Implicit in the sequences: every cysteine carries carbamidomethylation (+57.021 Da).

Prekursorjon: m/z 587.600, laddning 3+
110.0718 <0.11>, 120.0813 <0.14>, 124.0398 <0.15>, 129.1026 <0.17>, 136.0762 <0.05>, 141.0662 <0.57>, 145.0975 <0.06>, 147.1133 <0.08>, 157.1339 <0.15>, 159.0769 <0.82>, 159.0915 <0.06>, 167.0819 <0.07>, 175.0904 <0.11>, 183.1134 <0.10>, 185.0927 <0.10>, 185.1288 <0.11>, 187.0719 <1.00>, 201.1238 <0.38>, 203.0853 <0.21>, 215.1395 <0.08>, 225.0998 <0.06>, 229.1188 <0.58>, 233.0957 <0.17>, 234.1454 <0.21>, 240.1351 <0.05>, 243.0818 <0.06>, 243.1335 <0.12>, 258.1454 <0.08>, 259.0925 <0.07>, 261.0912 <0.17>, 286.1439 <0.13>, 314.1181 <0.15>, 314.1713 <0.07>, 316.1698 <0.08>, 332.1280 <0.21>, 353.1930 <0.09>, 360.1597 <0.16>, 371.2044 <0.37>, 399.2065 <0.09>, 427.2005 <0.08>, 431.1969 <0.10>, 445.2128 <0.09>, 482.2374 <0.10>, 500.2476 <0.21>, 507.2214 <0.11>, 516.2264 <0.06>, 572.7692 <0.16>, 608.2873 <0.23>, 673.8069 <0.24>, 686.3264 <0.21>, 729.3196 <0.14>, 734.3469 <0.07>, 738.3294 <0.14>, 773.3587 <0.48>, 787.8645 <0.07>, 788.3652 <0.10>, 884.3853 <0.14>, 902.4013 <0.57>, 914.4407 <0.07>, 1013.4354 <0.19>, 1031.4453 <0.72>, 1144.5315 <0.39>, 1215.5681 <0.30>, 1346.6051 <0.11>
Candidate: GEVEMALEESWEHSK (0.99)
Chemical formula: C75H113N19O28S
Calculated monoisotopic mass: 1759.7723 Da
Share of listed intensity explained: 87%
Source protein: Eukaryotic peptide chain release factor GTP-binding subunit ERF3B (GSPT2, Q8IYD1)
Stretches of unproven order: G1-E2
Marked peaks: 110.0718 imm H | 129.1026 y1-H2O | 147.1133 y1 | 157.1339 internal AL-CO | 159.0769 a2 | 159.0915 imm W | 175.0904 internal MA-CO | 185.1288 internal AL | 187.0719 b2 | 201.1238 internal EV-CO | 203.0853 internal MA | 215.1395 internal LE-CO | 225.0998 internal HS | 229.1188 internal EV | 233.0957 internal EM-CO | 234.1454 y2 | 243.0818 internal EM-H2O | 243.1335 internal LE | 258.1454 a3 | 259.0925 internal EE | 261.0912 internal EM | 286.1439 b3 | 314.1181 internal EMA-H2O | 314.1713 internal ALE | 316.1698 internal MAL | 332.1280 internal EMA | 353.1930 y3-H2O | 360.1597 internal VEM | 371.2044 y3 | 431.1969 internal VEMA | 445.2128 internal EMAL | 482.2374 y4-H2O | 500.2476 y4 | 507.2214 y8-H2O++ | 516.2264 y8++ | 572.7692 y9++ | 608.2873 y10++ | 673.8069 y11++ | 686.3264 y5 | 729.3196 y12-H2O++ | 738.3294 y12++ | 773.3587 y6 | 787.8645 y13++ | 788.3652 y13++ M+1 | 884.3853 y7-H2O | 902.4013 y7 | 1013.4354 y8-H2O | 1031.4453 y8 | 1144.5315 y9 | 1215.5681 y10 | 1346.6051 y11

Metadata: The sample derives from Homo sapiens. Fragmentation | HCD.